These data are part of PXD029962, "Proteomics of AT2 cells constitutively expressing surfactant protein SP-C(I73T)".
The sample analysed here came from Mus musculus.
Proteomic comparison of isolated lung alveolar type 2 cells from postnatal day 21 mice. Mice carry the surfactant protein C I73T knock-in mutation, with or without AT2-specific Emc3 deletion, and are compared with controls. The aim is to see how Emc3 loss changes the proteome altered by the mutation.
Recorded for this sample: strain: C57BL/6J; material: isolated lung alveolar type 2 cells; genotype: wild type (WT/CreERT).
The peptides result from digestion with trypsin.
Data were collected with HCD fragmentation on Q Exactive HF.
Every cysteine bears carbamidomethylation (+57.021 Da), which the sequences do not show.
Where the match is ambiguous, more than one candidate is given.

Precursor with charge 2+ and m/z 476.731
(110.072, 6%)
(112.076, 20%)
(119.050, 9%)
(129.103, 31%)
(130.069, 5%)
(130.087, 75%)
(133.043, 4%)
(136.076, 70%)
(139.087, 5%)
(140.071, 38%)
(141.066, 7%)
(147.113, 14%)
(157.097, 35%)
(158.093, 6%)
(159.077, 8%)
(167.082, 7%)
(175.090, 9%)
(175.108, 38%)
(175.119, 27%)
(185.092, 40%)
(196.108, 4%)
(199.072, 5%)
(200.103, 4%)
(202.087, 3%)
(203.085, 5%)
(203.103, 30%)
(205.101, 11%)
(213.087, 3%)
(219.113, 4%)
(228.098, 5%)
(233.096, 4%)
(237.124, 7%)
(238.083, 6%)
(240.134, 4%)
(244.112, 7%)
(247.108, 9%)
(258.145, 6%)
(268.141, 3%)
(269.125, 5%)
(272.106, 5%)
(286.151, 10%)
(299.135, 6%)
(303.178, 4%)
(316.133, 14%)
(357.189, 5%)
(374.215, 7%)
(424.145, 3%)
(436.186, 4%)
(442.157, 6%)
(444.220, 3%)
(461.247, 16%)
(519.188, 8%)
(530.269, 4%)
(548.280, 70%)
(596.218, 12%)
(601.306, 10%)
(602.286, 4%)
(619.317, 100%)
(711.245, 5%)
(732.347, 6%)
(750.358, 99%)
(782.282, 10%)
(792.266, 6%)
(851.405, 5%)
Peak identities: 175.119 (y1 +R), 303.178 (y2 +Q), 374.215 (y3 +A), 461.247 (y4 +S), 548.280 (y5 +S), 619.317 (y6 +A), 750.358 (y7 +M), 851.405 (y8 +T), 203.103 (b2 +TT), 158.093 (y1-NH3), 286.151 (y2-NH3), 357.189 (y3-NH3), 444.220 (y4-NH3), 530.269 (y5-H2O), 601.306 (y6-H2O), 602.286 (y6-NH3), 732.347 (y7-H2O), 185.092 (b2-H2O), 316.133 (b3-H2O), 175.108 (a2), 141.066 (int. AS-H2O), 159.077 (int. AS), 175.090 (int. MA-CO), 200.103 (int. AQ), 203.085 (int. MA), 205.101 (int. TM-CO), 233.096 (int. TM)
Ranked matches:
#1 TTMASSAQR | confident
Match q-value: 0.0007
Measured neutral mass: 951.447 Da
Residues the ladder does not order: none